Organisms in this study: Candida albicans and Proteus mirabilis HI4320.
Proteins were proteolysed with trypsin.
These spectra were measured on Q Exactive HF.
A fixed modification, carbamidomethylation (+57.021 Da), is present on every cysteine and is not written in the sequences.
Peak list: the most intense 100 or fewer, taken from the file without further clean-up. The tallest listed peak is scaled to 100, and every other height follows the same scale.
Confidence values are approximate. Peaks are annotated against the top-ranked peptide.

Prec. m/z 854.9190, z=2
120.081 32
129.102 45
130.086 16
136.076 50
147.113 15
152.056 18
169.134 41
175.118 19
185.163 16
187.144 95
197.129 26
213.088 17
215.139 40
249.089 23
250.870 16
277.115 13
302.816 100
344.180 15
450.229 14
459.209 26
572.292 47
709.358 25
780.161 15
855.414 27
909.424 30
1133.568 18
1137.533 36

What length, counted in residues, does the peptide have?
Peptide length = 14 residues.

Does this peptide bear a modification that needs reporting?
None.

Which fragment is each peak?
{"187.144": "a2", "572.292": "b5", "215.139": "b2", "1137.533": "b10", "909.424": "y7", "459.209": "b4", "197.129": "b2-H2O", "709.358": "y5", "175.118": "y1", "344.180": "b3"}

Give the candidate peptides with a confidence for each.
TLEDILDAEHPNWR - 99%

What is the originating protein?
Phage shock protein B (pspB, B4EWK5, Proteus mirabilis), residues 61 to 74.

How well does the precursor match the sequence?
The computed m/z is 854.9181; the error is therefore +1.1 ppm.

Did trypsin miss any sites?
Zero.

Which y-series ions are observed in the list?
y1, y5 and y7.